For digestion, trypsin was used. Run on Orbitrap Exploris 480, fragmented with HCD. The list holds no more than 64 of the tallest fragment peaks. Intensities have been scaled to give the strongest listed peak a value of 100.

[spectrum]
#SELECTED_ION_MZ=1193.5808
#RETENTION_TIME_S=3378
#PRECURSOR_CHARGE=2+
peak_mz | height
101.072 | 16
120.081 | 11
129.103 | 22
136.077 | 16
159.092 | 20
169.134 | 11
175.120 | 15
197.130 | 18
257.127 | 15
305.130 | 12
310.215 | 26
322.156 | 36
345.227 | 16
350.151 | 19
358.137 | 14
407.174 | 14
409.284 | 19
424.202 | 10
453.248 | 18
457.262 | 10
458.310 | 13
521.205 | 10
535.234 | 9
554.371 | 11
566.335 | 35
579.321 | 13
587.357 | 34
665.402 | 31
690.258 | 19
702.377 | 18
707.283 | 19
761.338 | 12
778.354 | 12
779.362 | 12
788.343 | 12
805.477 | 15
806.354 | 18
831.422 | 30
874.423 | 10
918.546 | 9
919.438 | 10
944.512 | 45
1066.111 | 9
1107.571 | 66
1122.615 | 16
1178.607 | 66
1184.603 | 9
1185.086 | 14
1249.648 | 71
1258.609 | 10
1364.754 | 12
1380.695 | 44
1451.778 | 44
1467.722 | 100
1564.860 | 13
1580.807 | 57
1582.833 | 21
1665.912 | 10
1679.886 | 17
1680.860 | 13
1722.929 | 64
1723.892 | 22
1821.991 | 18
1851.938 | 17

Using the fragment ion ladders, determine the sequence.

Converting the precursor at m/z 1193.5808 (2+) to neutral mass gives 2385.147 Da.

The y-ion series, read from the C-terminus, with a start of 19.018 (water plus a proton):
y1 175.120: +156.102 = R
y3 345.227: +170.107 = maybe A + V, or G + L/I; order not shown
y4 458.310: +113.083 = L/I
y5 587.357: +129.047 = E
y6 702.377: +115.020 = D
y7 831.422: +129.045 = E
y8 944.512: +113.090 = L/I
y9 1107.571: +163.059 = Y
y10 1178.607: +71.036 = A
y11 1249.648: +71.041 = A
y12 1380.695: +131.047 = M
y13 1467.722: +87.027 = S
y14 1580.807: +113.085 = L/I
y15 1679.886: +99.079 = V
y17 1851.938: +172.052 = maybe D + G; order not shown
Remainder from the last y ion to MH+: 534.22 = a gap, not read here

Starting from a proton (1.007), the b series reads from the N-terminus:
b2 350.151: +349.144 = maybe W + Y; order not shown
b3 407.174: +57.023 = G
b4 535.234: +128.060 = Q
b6 707.283: +172.049 = maybe D + G; order not shown
b7 806.354: +99.071 = V
b8 919.438: +113.084 = L/I

Combined: [gap 349.144]GQ[gap 172.049]VLSMAAYLEDEL[gap 170.107]R. These steps give only the mass of each gap. L stands for leucine or isoleucine, which have the same mass.

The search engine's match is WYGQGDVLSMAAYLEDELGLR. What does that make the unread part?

349.144: WY, 349.143 by calculation
172.049: GD, 172.048 by calculation
170.107: GL, 170.106 by calculation
Calculated mass 2385.131 Da; observed 2385.147 Da.

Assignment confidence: near certain, 99%
Annotated peaks: 101.072 [immonium Q]; 136.077 [immonium Y]; 159.092 [immonium W]; 175.120 [y1]; 322.156 [a2]; 345.227 [y3]; 350.151 [b2]; 358.137 [internal-GQGD]; 407.174 [b3]; 458.310 [y4]; 535.234 [b4]; 587.357 [y5]; 690.258 [b6-NH3]; 702.377 [y6]; 707.283 [b6]; 778.354 [a7]; 788.343 [b7-H2O]; 806.354 [b7]; 831.422 [y7]; 919.438 [b8]; 944.512 [y8]; 1107.571 [y9]; 1178.607 [y10]; 1185.086 [parent-NH3++]; 1249.648 [y11]; 1380.695 [y12]; 1467.722 [y13]; 1580.807 [y14]; 1679.886 [y15]; 1851.938 [y17]